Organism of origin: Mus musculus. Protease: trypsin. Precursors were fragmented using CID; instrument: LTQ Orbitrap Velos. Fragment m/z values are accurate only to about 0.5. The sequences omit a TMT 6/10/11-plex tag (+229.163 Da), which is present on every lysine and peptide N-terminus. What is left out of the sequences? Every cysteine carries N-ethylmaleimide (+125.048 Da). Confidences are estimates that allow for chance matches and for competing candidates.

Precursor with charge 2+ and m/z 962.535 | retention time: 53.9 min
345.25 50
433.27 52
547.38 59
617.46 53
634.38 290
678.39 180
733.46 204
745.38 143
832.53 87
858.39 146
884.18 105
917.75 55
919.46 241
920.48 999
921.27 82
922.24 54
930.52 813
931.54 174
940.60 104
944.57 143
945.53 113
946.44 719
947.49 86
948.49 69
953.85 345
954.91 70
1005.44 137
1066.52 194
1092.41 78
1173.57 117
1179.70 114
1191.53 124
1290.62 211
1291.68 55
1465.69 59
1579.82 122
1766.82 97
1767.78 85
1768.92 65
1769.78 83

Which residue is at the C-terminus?
The residue is lysine (K).

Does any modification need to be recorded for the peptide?
Modifications to report: none.

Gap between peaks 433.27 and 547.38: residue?
Between the peaks lies a gap of 114.11, matching asparagine (N), for which the residue mass is 114.04.

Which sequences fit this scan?
DNTGQIFSVVSNGK (0.99)

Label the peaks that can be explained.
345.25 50 b1
433.27 52 y2
547.38 59 y3
617.46 53 ?
634.38 290 y4
678.39 180 ?
733.46 204 y5
745.38 143 b5
832.53 87 y6
858.39 146 b6
884.18 105 ?
917.75 55 ?
919.46 241 y7
920.48 999 ?
921.27 82 ?
922.24 54 ?
930.52 813 ?
931.54 174 ?
940.60 104 ?
944.57 143 ?
945.53 113 ?
946.44 719 ?
947.49 86 ?
948.49 69 ?
953.85 345 precursor-18^2
954.91 70 ?
1005.44 137 b7
1066.52 194 y8
1092.41 78 b8
1173.57 117 b9-18
1179.70 114 y9
1191.53 124 b9
1290.62 211 b10
1291.68 55 b10 iso1
1465.69 59 y12
1579.82 122 y13
1766.82 97 ?
1767.78 85 ?
1768.92 65 ?
1769.78 83 ?

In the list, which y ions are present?
y2, y3, y4, y5, y6, y7, y8, y9, y12 and y13.

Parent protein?
Thrombospondin-1 (Thbs1, P35441), residues 111 to 124.